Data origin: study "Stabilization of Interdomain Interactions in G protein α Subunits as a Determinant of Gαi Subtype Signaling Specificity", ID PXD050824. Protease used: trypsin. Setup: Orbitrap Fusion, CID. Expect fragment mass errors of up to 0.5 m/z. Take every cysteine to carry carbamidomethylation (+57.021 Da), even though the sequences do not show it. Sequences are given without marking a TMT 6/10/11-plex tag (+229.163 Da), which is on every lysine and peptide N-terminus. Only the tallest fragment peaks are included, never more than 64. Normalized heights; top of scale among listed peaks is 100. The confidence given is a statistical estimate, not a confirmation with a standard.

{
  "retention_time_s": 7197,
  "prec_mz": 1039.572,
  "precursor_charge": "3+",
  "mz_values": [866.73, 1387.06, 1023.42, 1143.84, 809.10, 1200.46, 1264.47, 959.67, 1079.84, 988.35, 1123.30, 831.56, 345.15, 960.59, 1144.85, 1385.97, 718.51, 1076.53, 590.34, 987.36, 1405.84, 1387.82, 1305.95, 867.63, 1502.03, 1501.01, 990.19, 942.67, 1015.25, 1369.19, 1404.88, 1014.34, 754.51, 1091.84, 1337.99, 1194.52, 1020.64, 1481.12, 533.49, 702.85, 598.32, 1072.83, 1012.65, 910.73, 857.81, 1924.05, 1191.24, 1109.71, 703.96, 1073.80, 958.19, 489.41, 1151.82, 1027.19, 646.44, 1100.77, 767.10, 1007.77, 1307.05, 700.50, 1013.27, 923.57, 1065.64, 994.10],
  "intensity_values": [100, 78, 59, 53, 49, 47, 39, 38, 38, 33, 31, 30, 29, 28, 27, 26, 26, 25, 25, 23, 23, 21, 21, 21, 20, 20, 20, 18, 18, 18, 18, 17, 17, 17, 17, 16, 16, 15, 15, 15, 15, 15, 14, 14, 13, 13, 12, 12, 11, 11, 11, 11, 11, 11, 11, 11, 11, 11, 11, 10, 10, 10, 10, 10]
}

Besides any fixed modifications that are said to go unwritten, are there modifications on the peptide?
Modifications to report: none.

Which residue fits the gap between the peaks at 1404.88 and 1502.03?
Observed difference: 97.15. Matching residue: proline (P). Residue mass: 97.05.

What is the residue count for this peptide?
A total of 24 residues.

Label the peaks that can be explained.
y2 489.41, y3 590.34, y4 718.51, y5 831.56, y6 959.67, y7 1072.83, y10 1385.97, y11 1501.01, y23 2+ 1387.06, b1 345.15, b8 1065.64, b8 2+ 533.49, b9 1194.52, b10 2+ 646.44, b11 1404.88, b11 2+ 702.85, b12 1502.03, b14 2+ 866.73, b15 2+ 923.57, b16 2+ 987.36, b17 2+ 1023.42, b18 2+ 1079.84, b20 2+ 1200.46, b21 2+ 1264.47, y4-H2O 700.50, y6-NH3 942.67, b17-H2O 2+ 1014.34, b20-H2O 2+ 1191.24, b22-H2O 2+ 1305.95, y8 or b19 2+ 1143.84, y6 iso1 960.59, y7 iso1 1073.80

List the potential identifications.
DVRPAPAEEPLPDDNQAIQLQTLK
How sure: very high, 99%